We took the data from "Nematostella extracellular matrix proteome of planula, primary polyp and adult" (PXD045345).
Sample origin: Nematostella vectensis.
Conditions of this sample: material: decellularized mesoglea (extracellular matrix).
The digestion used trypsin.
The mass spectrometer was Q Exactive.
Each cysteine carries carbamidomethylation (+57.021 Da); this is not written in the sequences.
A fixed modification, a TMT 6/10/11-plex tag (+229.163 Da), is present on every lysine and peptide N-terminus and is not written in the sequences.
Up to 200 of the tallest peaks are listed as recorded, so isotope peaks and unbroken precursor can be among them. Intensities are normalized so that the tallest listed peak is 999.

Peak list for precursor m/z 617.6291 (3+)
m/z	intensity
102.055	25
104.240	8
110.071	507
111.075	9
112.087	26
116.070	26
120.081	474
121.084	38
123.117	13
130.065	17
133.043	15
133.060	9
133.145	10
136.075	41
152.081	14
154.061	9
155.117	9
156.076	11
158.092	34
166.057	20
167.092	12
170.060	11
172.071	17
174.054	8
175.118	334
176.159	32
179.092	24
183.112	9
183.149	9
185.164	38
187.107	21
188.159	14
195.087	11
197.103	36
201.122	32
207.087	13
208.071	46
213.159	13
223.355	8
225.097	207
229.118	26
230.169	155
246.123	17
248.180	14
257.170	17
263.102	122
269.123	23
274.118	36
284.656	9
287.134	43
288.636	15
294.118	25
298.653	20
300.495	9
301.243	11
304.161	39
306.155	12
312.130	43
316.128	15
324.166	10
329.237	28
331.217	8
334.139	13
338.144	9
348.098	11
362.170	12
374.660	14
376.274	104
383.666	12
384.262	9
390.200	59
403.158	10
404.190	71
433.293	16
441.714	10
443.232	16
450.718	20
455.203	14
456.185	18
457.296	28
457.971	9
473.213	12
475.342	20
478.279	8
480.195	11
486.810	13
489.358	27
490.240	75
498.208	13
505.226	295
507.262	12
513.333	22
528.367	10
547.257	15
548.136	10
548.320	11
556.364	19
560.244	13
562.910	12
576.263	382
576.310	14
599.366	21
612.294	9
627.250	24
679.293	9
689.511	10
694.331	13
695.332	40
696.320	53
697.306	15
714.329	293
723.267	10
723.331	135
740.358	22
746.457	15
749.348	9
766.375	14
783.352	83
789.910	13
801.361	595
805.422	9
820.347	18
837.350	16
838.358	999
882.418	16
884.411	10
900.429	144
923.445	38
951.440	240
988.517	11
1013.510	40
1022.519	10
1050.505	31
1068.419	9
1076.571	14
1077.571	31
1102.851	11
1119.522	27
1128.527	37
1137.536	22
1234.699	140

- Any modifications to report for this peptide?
  No, there is none to report.

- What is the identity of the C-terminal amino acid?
  Arginine [R].

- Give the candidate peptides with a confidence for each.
  CDAFDLVSHSWER - almost certain, 99%

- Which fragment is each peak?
  imm. E	102.055
imm. H	110.071
imm. H M+1	111.075
imm. R-NH3	112.087
imm. F	120.081
imm. F M+1	121.084
imm. C(cam)	133.043
y1-NH3	158.092
y1	175.118
internal LV-CO	185.164
internal VS	187.107
internal SH-CO	197.103
internal DL-CO	201.122
internal SH-H2O	207.087
internal LV	213.159
internal SH	225.097
internal DL	229.118
whole tag	230.169
internal SW-CO	246.123
internal FD	263.102
internal SW	274.118
y2-NH3	287.134
internal SHS-H2O	294.118
y2	304.161
internal VSH-H2O	306.155
internal SHS	312.130
internal WE	316.128
internal VSH	324.166
internal DAF	334.139
b1	390.200
internal SWE	403.158
y7-H2O^2+	441.714
y7^2+	450.718
y3-NH3	473.213
y3	490.240
internal SHSW	498.208
b2	505.226
y8^2+	507.262
y4-NH3	560.244
b3	576.263
a4	695.332
y5-H2O	696.320
y5-NH3	697.306
y5	714.329
b4	723.331
y6-H2O	783.352
y6	801.361
b5-H2O	820.347
b5	838.358
y7-H2O	882.418
y7	900.429
a6	923.445
b6	951.440
y8	1013.510
a7	1022.519
b7	1050.505
b8-H2O	1119.522
b8	1137.536

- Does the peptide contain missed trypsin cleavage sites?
  None.

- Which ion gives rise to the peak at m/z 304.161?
  Ion: y2. m/z: 304.161. Corresponds to the last 2 residues (ER), charge 1+.

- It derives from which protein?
  Uncharacterized protein (NEMVEDRAFT_v1g231809, A7RHG1), residues 269 to 281.